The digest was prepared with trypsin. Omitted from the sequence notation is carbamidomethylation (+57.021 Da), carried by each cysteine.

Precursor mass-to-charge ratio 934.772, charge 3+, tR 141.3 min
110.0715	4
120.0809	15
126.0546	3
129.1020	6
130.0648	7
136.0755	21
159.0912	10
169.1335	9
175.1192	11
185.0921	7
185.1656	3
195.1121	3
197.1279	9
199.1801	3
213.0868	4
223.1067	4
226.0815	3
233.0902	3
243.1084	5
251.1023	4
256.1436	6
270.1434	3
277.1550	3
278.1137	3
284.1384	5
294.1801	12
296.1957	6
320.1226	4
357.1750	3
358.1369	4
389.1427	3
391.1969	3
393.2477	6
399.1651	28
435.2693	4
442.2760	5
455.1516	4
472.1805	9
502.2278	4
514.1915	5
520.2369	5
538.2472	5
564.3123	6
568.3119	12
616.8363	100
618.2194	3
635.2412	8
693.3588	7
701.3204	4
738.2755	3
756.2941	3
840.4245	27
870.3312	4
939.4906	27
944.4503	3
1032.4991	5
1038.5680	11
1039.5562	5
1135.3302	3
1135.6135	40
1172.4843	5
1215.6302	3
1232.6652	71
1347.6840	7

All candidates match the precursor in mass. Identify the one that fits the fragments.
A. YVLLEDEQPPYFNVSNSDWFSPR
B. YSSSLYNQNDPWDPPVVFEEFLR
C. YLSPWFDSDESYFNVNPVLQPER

Option: B; peptide: YSSSLYNQNDPWDPPVVFEEFLR.

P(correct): 99%
Marked peaks:
* 120.0809 = imm(F)
* 136.0755 = imm(Y)
* 159.0912 = imm(W)
* 169.1335 = int. PV-CO
* 175.1192 = y1
* 185.0921 = int. DP-CO
* 195.1121 = int. PP
* 197.1279 = int. PV
* 213.0868 = int. DP
* 223.1067 = a2
* 233.0902 = b2-H2O
* 243.1084 = int. NQ
* 251.1023 = b2
* 256.1436 = int. PW-CO
* 277.1550 = int. LY
* 278.1137 = int. YN
* 284.1384 = int. PW
* 294.1801 = int. PPV
* 296.1957 = int. PVV
* 320.1226 = b3-H2O
* 358.1369 = int. QND
* 391.1969 = int. LYN
* 393.2477 = int. PPVV
* 399.1651 = int. DPW
* 435.2693 = y3
* 472.1805 = int. NQND
* 514.1915 = int. DPWD
* 520.2369 = b5-H2O
* 538.2472 = b5
* 564.3123 = y4
* 568.3119 = y9++
* 616.8363 = y10++
* 693.3588 = y5
* 701.3204 = b6
* 840.4245 = y6
* 939.4906 = y7
* 1038.5680 = y8
* 1135.6135 = y9
* 1172.4843 = b10
* 1215.6302 = y10-NH3
* 1232.6652 = y10
* 1347.6840 = y11